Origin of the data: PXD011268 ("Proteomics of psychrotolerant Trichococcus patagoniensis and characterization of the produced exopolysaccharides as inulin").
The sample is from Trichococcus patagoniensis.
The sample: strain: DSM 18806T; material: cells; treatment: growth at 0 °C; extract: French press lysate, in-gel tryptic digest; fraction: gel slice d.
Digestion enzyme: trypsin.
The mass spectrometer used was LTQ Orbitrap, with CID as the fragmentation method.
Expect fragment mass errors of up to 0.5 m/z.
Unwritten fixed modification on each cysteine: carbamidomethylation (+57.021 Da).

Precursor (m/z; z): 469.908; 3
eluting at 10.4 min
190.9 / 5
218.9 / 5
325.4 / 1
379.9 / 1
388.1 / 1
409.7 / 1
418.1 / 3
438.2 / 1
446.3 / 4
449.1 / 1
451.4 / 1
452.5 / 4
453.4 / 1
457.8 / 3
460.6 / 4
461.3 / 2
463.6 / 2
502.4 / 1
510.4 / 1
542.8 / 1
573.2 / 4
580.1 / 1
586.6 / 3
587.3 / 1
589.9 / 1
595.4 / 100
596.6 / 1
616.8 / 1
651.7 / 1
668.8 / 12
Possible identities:
* AFGKVM(ox)GQGQGPSK [99%]
Molecular formula: C60H98N18O19S | Theoretical neutral mass: 1406.6976 Da | Backbone bonds with an ion: 3 of 13 | Protein: Ribonuclease 3 (rnc, A0A2T5IAF0) | Location: 199-212 | Organism: Trichococcus patagoniensis | Measured neutral mass: 1406.702 Da | Order taken from the database: G3-Q8, G9-K14
Identified fragments:
573.2  y6
595.4  y12^2
668.8  y13^2
446.3  y13^3
218.9  b2
418.1  b8^2
190.9  a2